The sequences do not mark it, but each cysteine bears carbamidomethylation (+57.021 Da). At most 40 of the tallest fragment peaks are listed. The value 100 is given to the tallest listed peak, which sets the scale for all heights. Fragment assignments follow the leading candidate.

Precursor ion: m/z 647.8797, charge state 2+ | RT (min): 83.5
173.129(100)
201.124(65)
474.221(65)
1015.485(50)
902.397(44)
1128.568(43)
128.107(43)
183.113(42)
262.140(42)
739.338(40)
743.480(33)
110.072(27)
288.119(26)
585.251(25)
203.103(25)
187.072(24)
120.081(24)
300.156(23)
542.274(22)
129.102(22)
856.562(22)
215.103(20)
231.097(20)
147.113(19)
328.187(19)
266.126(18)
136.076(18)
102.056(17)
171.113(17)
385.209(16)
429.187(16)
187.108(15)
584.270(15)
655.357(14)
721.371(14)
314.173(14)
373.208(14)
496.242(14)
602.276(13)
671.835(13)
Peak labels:
743.480  y7
856.562  y8 +L
215.103  b2 +DV
187.108  a2
110.072  immonium H
What it could be:
* DVSHLAALSLLR, highly likely, 90%
Mods: none
Molecular formula: C57H99N17O17
Organism: Homo sapiens
Order not shown by the fragments: D1-V2, S3-H4, A6-R12

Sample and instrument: organism=Homo sapiens. Whole cell lysates pulled down with anti-Flag affinity gel; eluates run on SDS-PAGE, Coomassie-stained, all bands excised and in-gel digested; LC-MS/MS on Q Exactive HF; proteins searched against human UniProt at 1% FDR. Recorded for this sample: material: cells; extract: anti-Flag immunoprecipitation. The enzyme used for digestion was trypsin. MS/MS on Q Exactive HF, fragmentation by HCD.